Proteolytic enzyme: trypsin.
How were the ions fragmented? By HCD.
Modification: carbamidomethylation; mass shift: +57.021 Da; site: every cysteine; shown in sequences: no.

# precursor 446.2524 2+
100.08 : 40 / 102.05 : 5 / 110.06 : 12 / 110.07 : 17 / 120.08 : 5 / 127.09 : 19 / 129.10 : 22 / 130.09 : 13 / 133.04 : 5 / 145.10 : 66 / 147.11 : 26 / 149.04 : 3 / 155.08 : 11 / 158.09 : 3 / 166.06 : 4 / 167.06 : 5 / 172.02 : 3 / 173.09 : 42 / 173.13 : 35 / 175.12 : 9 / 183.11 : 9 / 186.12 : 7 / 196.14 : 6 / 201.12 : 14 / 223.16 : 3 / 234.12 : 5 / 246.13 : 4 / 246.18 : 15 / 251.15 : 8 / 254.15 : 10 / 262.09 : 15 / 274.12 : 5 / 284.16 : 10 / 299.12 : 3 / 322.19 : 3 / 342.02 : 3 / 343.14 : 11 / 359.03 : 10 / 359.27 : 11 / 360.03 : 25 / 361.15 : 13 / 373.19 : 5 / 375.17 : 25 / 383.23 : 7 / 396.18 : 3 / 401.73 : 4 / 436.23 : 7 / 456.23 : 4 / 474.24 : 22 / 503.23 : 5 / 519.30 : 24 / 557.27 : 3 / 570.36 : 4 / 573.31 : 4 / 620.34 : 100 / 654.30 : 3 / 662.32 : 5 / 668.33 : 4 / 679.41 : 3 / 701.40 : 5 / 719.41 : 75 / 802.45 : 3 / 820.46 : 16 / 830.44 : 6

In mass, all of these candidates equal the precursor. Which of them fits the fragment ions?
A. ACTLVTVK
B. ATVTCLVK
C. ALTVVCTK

Option B. b and y ions with a match: 3 for A, 8 for B and 2 for C.

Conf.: 99%
Peak labels:
y_1-H2O 129.10
y_1-NH3 130.09
imm(C(cam)) 133.04
a_2 145.10
y_1 147.11
b_2-H2O 155.08
b_2 173.09
TV-CO internal 173.13
TV-H2O internal 183.11
TV internal 201.12
CL-CO internal 246.13
y_2 246.18
b_3-H2O 254.15
TC internal 262.09
CL internal 274.12
VTC-H2O internal 343.14
y_3 359.27
VTC internal 361.15
CLV internal 373.19
TCL internal 375.17
y_7-H2O++ 401.73
VTCL internal 474.24
y_4 519.30
y_5 620.34
y_6-H2O 701.40
y_6 719.41
y_7-H2O 802.45
y_7 820.46